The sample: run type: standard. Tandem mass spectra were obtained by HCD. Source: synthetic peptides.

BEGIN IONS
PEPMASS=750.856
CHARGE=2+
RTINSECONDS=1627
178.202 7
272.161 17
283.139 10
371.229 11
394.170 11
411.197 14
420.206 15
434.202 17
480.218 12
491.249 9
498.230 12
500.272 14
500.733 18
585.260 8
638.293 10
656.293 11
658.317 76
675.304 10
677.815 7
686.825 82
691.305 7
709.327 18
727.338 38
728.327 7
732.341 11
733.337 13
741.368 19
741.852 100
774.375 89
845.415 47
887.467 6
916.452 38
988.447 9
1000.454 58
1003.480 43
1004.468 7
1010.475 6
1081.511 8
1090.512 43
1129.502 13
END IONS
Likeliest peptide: GAGPQSSAAPWAGSEK
Certainty: very strong
Molecular formula: C64H97N19O23
Calculated monoisotopic mass: 1499.7005 Da
Matched intensity: 74%
Backbone bonds with an ion: 10 of 15
Precursor neutral mass: 1499.697 Da
Residues the ladder does not order: G1-A2, P10-W11, G13-K16
Fragment matches: 283.139 b4 | 394.170 b5-17 | 411.197 b5 | 420.206 y4 | 480.218 b6-18 | 491.249 y5 | 498.230 b6 | 585.260 b7 | 638.293 b8-18 | 656.293 b8 | 658.317 y13(2+) | 677.815 y14-18(2+) | 686.825 y14(2+) | 709.327 b9-18 | 727.338 b9 | 741.852 prec-18(2+) | 774.375 y7 | 845.415 y8 | 916.452 y9 | 1003.480 y10 | 1010.475 b11 | 1081.511 b12 | 1090.512 y11